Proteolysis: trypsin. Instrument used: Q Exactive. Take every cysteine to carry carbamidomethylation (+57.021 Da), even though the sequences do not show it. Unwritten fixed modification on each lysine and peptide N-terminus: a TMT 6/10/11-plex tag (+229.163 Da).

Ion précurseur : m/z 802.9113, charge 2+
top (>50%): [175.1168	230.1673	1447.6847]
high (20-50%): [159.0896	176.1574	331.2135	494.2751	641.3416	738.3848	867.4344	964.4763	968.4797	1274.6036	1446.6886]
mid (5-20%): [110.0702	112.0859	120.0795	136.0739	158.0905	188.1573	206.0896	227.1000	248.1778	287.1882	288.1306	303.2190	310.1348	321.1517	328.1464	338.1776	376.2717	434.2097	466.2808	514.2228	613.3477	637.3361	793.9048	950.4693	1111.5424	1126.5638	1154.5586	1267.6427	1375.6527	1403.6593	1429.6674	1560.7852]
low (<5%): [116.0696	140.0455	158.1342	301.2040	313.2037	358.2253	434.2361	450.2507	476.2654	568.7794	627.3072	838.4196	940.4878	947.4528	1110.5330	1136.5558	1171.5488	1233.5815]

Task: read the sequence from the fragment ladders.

In neutral form, the 2+ precursor at m/z 802.9113 has a mass of 1603.808 Da.

y series read C-terminus first; origin at water plus a proton (19.018):
y1 175.1168: +156.0990 = R
y2 338.1776: +163.0608 = Y
y4 637.3361: +299.1585 = possibly L/I + W
y5 738.3848: +101.0487 = T
y7 964.4763: +226.0915 = possibly E + P
y8 1111.5424: +147.0661 = F
y9 1274.6036: +163.0612 = Y
The last y ion falls 330.21 short of MH+, which corresponds to T with the terminal +229.16

b-ion series, N-terminus onward, starting at 1.007 (a proton):
b1 331.2135: +330.2062 = T with the terminal +229.16
b2 494.2751: +163.0616 = Y
b3 641.3416: +147.0665 = F
b5 867.4344: +226.0928 = possibly E + P
b6 968.4797: +101.0453 = T
b7 1154.5586: +186.0789 = W
b8 1267.6427: +113.0841 = L/I
Going from the last b ion to the whole peptide (MH+ minus water): 319.16 = possibly R + Y

Combined: TYF<gap 226.0928>TWLYR. These steps give only the mass of each gap. Read L as L or I.

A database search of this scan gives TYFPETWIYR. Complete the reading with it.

PE weighs 226.095, for the gap of 226.0928.
The peptide's calculated mass is 1603.824 Da.

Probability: 0.99
Fragment assignments:
Imm-R-17: 112.0859
Imm-F: 120.0795
Imm-Y: 136.0739
y1-17: 158.0905
Imm-W: 159.0896
y1: 175.1168
internal PE: 227.1000
whole tag: 230.1673
internal TW: 288.1306
a1: 303.2190
internal PET-18: 310.1348
y2-17: 321.1517
internal PET: 328.1464
b1: 331.2135
y2: 338.1776
y3-17: 434.2361
a2: 466.2808
b2-18: 476.2654
b2: 494.2751
internal PETW: 514.2228
a3: 613.3477
internal PETWI: 627.3072
y4: 637.3361
b3: 641.3416
y5: 738.3848
parent-18^2+: 793.9048
b5: 867.4344
a6: 940.4878
y7-17: 947.4528
b6-18: 950.4693
y7: 964.4763
b6: 968.4797
y8: 1111.5424
a7: 1126.5638
b7-18: 1136.5558
b7: 1154.5586
b8: 1267.6427
y9: 1274.6036